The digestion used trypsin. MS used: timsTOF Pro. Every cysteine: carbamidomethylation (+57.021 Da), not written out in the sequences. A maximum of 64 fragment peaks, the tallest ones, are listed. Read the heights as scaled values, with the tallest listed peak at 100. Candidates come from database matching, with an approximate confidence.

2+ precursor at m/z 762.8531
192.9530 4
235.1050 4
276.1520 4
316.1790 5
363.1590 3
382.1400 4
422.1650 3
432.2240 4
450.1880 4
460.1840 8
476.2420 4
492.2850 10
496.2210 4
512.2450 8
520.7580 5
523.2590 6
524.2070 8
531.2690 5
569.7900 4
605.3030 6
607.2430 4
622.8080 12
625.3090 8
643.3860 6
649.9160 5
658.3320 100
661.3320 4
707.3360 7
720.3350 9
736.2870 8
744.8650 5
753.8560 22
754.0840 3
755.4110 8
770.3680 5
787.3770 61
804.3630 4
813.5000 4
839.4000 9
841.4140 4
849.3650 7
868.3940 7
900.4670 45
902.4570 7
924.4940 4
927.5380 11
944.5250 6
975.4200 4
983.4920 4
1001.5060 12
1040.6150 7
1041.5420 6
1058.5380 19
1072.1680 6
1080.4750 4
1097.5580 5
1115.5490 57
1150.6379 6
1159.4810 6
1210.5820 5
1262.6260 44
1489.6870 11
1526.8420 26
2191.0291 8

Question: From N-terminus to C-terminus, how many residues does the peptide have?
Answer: Peptide length = 14 residues.

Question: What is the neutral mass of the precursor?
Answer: Mass (neutral) 1523.692 Da, computed as (m/z − 1.00728) × 2.

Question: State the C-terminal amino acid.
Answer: Lysine, K.

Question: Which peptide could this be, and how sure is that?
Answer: DFFGGTLEPDGLEK (very high)

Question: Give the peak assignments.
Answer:
  235.11 a2
  276.15 y2
  520.76 y10-H2O++
  524.21 b5
  607.24 b6-H2O
  622.81 y12-H2O++
  658.33 y6
  720.34 b7-H2O
  753.86 parent-H2O++
  770.37 y7-NH3
  787.38 y7
  849.37 b8-H2O
  900.47 y8
  983.49 y9-H2O
  1001.51 y9
  1058.54 y10
  1097.56 y11-H2O
  1115.55 y11
  1262.63 y12

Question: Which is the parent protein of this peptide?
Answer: Uncharacterized protein (PDIGIT_LOCUS13086, A0A9W4XYL3), residues 386 to 399.

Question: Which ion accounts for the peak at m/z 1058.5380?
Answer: m/z 1058.5380 = y10; the last 10 residues (GTLEPDGLEK), charge 1+.